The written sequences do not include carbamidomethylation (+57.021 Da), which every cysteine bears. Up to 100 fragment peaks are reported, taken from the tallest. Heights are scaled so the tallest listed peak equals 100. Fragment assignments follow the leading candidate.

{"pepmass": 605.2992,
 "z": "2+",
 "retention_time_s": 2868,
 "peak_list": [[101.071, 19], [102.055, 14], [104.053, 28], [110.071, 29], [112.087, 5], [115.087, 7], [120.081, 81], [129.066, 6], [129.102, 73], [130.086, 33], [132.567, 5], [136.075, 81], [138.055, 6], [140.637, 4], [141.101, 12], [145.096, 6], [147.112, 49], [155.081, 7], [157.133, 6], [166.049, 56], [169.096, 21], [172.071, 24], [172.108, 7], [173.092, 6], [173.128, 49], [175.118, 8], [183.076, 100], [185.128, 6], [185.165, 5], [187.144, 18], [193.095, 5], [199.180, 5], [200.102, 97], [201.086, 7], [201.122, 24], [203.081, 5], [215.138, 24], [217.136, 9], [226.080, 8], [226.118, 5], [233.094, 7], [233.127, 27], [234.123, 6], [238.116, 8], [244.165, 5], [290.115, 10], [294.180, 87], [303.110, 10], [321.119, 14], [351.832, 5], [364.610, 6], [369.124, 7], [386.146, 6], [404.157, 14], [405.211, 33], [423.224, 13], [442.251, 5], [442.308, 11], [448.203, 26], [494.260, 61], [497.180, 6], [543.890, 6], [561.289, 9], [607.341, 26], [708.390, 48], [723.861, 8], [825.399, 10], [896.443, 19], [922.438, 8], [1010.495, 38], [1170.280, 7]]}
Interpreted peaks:
- Q immonium, 101.071
- E immonium, 102.055
- M immonium, 104.053
- F immonium, 120.081
- y1-H2O, 129.102
- y1-NH3, 130.086
- y1, 147.112
- int(LA-CO), 157.133
- int(NG), 172.071
- a2, 172.108
- int(AE-CO), 173.092
- b2-NH3, 183.076
- int(LA), 185.128
- int(TL-CO), 187.144
- b2, 200.102
- int(AE), 201.086
- int(TL), 215.138
- int(MT), 233.094
- int(GMT), 290.115
- y2, 294.180
- int(NGM), 303.110
- int(NGMT), 404.157
- y3-H2O, 405.211
- y3, 423.224
- y4, 494.260
- y5, 607.341
- y6, 708.390
- y9, 1010.495
Sequence: AQNGMTLAEFK
How sure: very high, 99%
Not ruled out: none
Elemental formula: C52H84N14O17S
Calculated monoisotopic mass: 1208.5860 Da
Backbone bonds with an ion: 7 of 10
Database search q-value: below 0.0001
Protein: PpiC domain-containing protein (HMPREF9195_00652, A0AA87NS34)
Order taken from the database: A1-Q2, N3-M5

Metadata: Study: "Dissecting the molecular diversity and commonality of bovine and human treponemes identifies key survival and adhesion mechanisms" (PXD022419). Digestion: trypsin. Instrument | Q Exactive.